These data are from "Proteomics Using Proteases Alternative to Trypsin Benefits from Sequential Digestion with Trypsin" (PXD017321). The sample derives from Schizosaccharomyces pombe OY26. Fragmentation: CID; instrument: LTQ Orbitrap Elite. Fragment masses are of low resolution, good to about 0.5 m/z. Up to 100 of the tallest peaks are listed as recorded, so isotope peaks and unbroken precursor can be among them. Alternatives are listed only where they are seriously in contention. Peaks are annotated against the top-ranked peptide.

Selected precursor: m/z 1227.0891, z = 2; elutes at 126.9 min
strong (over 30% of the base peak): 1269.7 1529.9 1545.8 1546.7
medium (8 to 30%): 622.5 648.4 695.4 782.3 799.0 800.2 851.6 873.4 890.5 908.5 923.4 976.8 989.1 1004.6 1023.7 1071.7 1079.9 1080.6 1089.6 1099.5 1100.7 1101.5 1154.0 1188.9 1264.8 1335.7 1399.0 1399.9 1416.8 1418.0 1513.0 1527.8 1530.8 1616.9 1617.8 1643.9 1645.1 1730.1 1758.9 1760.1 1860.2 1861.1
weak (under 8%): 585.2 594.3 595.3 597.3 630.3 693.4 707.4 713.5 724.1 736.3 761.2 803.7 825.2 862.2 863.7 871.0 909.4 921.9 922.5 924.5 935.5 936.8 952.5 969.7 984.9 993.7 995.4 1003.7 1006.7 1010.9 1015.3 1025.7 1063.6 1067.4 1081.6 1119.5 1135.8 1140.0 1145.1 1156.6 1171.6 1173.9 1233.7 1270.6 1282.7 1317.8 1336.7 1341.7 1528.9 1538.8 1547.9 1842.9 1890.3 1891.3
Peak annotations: 594.3 (y5), 695.4 (y6), 707.4 (b6-NH3), 890.5 (b8-H2O), 908.5 (b8), 909.4 (b8 13C), 1100.7 (b10-H2O), 1171.6 (b11-H2O), 1264.8 (y11), 1335.7 (y12), 1336.7 (y12 13C), 1416.8 (b13), 1418.0 (b13 13C), 1527.8 (y14-H2O), 1529.9 (b14), 1530.8 (b14 13C), 1545.8 (y14), 1546.7 (y14 13C), 1616.9 (y15), 1617.8 (y15 13C), 1643.9 (b15), 1730.1 (y16), 1758.9 (b16), 1760.1 (b16 13C), 1842.9 (b17-NH3)
Peptide matches:
#1 SC[+57.0215]TTNC[+57.0215]LAPLAKVINDTFGIEE, probability 99%
Molecular formula: C104H169N27O37S2
Theoretical neutral mass: 2452.1614 Da
Neutral mass: 2452.164 Da
Specificity: one end was not made by the enzyme
Residues the ladder does not order: S1-C6, P9-L10, K12-V13, F18-E22